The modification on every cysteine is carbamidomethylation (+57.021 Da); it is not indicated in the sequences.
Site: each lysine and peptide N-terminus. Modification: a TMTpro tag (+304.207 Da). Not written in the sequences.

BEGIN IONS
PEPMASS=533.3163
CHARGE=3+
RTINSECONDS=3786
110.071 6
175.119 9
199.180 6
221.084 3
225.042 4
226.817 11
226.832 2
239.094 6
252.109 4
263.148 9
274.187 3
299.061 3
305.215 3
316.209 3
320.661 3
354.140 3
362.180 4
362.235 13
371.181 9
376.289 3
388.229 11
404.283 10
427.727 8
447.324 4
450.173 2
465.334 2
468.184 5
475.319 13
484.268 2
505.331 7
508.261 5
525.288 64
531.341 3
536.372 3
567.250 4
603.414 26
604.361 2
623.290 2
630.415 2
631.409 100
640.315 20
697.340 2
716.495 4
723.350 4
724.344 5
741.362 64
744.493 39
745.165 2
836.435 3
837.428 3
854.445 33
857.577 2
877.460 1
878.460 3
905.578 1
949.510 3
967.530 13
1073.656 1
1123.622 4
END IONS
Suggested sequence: GLGVLITDHNVR [more likely than not, 80%] / GIGVLITDHNVR [less likely, 15%]
These differ only by I and L, which have the same mass.
Interpreted peaks for the first candidate: 110.071: H immonium, 175.119: y1, 252.109: internal HN, 263.148: y4++, 274.187: y2, 305.215: cleaved tag, 320.661: y5++, 354.140: internal TDH, 362.180: y6-H2O++, 362.235: b1, 371.181: y6++, 388.229: y3, 427.727: y7++, 447.324: a2, 468.184: internal TDHN, 475.319: b2, 484.268: y8++, 508.261: y4-NH3, 525.288: y4, 603.414: a4, 623.290: y5-NH3, 631.409: b4, 640.315: y5, 716.495: a5, 723.350: y6-H2O, 741.362: y6, 744.493: b5, 836.435: y7-H2O, 854.445: y7, 857.577: b6, 967.530: y8, 1073.656: b8, 1123.622: y10

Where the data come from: The sample material stems from Bdellovibrio bacteriovorus HD100. The sample: strain: HD100 and K-12 MG1655; material: cell pellet; genotype: wild type; medium: Ca/HEPES buffer. The peptides result from digestion with trypsin. MS instrument: Orbitrap Fusion Lumos.